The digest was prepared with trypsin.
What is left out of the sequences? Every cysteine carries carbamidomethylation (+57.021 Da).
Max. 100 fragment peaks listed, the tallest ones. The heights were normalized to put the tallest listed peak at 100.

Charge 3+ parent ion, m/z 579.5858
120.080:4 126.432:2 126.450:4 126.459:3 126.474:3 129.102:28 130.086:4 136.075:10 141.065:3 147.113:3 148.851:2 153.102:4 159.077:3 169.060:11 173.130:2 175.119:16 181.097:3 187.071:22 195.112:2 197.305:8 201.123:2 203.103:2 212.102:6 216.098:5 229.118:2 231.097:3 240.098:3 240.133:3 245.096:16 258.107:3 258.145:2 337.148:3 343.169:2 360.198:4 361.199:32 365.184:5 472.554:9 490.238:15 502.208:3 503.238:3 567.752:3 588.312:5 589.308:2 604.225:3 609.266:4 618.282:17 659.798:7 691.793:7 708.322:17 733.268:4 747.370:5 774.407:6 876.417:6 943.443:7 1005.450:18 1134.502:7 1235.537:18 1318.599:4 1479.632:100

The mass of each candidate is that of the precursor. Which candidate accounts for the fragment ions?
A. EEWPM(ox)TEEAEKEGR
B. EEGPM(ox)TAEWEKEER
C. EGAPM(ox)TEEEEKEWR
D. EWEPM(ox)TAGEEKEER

C
b and y ion matches: 2 for A, 4 for B, 15 for C and 2 for D.

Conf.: near certain, 99%
Peak assignments:
y1 +R 175.119
y2 +W 361.199
y3 +E 490.238
y5 +EK 747.370
y6 +E 876.417
y7 +E 1005.450
y7²⁺ 503.238
y8 +E 1134.502
y8²⁺ 567.752
y9 +T 1235.537
y9²⁺ 618.282
y10²⁺ +M(ox) 691.793
y11 +P 1479.632
b2 +EG 187.071
b3 +A 258.107
y5-H2O²⁺ 365.184
y9-H2O²⁺ 609.266
y10-CH4SO²⁺ 659.798
b2-H2O 169.060
b3-H2O 240.098
b4-H2O 337.148
a2 159.077
internal TE-CO 203.103
internal TE 231.097
internal EK-H2O 240.133
internal PM(ox) 245.096
internal EK 258.145
internal PM(ox)TEE 604.225
internal PM(ox)TEEE 733.268